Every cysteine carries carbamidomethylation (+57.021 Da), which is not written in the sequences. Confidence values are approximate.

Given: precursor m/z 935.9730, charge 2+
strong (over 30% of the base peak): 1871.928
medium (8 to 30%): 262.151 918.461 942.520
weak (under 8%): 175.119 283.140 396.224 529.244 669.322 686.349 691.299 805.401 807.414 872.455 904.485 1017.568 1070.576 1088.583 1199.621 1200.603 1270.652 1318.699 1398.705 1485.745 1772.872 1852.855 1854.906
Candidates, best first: {"LSGQSQAEGAPTGYHLVR": 0.90}
Formula: C80H127N25O27
Calculated mass: 1869.9333 Da
Precursor mass error: -1.0 ppm
Backbone bonds with an ion: 8 of 17
Organism: Streptomyces rimosus
Stretches of unproven order: L1-G3, G9-A10, P11-V17
Fragment ions: 175.119 -> y1; 807.414 -> y15^2; 942.520 -> y8; 1070.576 -> y10; 1199.621 -> y11; 1270.652 -> y12; 1398.705 -> y13; 1485.745 -> y14

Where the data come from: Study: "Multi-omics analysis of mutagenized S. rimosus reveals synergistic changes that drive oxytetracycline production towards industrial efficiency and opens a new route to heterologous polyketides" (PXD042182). The specimen is from Streptomyces rimosus subsp. rimosus. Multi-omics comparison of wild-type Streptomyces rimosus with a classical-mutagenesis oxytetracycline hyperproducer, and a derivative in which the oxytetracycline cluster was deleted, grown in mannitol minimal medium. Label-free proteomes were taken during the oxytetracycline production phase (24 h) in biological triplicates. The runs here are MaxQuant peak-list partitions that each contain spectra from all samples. Sample details: material: cells. Peptides were generated by digestion with trypsin. These spectra were measured on Q Exactive HF. The peak lists were processed by MaxQuant, which moves fragments of known charge to their 1+ m/z.